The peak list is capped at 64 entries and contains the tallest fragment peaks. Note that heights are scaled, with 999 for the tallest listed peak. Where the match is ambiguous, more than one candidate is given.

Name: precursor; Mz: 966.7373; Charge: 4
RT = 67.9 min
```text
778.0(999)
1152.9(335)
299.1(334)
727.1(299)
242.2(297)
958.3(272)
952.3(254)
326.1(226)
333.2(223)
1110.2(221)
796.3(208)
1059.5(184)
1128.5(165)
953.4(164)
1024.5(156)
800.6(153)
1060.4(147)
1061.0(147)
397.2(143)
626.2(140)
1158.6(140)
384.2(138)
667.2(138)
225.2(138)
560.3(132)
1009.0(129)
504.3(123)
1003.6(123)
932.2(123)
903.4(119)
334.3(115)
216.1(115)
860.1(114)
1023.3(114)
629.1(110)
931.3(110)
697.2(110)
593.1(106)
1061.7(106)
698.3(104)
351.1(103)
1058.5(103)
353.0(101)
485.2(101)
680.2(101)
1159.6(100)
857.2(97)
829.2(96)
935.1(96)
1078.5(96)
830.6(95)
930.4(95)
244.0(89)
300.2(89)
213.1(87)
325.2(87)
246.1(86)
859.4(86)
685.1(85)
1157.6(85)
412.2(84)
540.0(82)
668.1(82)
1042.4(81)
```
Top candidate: AIDNAFALDM(ox)ALGGSTNTVLHTLALANEAGVEYSLER - 90%
Modifications: oxidation on M10 | Chemical formula: C167H267N45O58S | Error: +4.0 ppm | Explained intensity: 17% | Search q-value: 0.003 | Protein: Dihydroxy-acid dehydratase (ilvD, P51785) | Position in protein: 257-293 | Species: Bacillus subtilis | Neutral mass: 3862.920 Da
Ion assignments:
```text
778.0(999) <unassigned>
1152.9(335) <y10>
299.1(334) <unassigned>
727.1(299) <unassigned>
242.2(297) <unassigned>
958.3(272) <unassigned>
952.3(254) <y8>
326.1(226) <unassigned>
333.2(223) <unassigned>
1110.2(221) <unassigned>
796.3(208) <y6>
1059.5(184) <unassigned>
1128.5(165) <unassigned>
953.4(164) <y8 M+1>
1024.5(156) <unassigned>
800.6(153) <unassigned>
1060.4(147) <unassigned>
1061.0(147) <unassigned>
397.2(143) <unassigned>
626.2(140) <unassigned>
1158.6(140) <unassigned>
384.2(138) <unassigned>
667.2(138) <y5>
225.2(138) <unassigned>
560.3(132) <unassigned>
1009.0(129) <unassigned>
504.3(123) <y4>
1003.6(123) <unassigned>
932.2(123) <unassigned>
903.4(119) <unassigned>
334.3(115) <unassigned>
216.1(115) <unassigned>
860.1(114) <unassigned>
1023.3(114) <y9>
629.1(110) <unassigned>
931.3(110) <b9>
697.2(110) <unassigned>
593.1(106) <unassigned>
1061.7(106) <unassigned>
698.3(104) <unassigned>
351.1(103) <unassigned>
1058.5(103) <unassigned>
353.0(101) <unassigned>
485.2(101) <b5>
680.2(101) <unassigned>
1159.6(100) <unassigned>
857.2(97) <unassigned>
829.2(96) <unassigned>
935.1(96) <unassigned>
1078.5(96) <b10>
830.6(95) <unassigned>
930.4(95) <unassigned>
244.0(89) <unassigned>
300.2(89) <unassigned>
213.1(87) <unassigned>
325.2(87) <unassigned>
246.1(86) <unassigned>
859.4(86) <unassigned>
685.1(85) <unassigned>
1157.6(85) <unassigned>
412.2(84) <unassigned>
540.0(82) <unassigned>
668.1(82) <unassigned>
1042.4(81) <unassigned>
```

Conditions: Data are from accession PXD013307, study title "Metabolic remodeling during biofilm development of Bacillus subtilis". The sample analysed here came from Bacillus subtilis subsp. subtilis NCIB 3610 = ATCC 6051 = DSM 10. Sample details: strain: NCIB 3610; material: pellicle biofilm cells; time: 32 h. Proteins were subjected to digestion with trypsin. The fragmentation method was HCD. The fragment scans are low resolution (about ±0.5 m/z).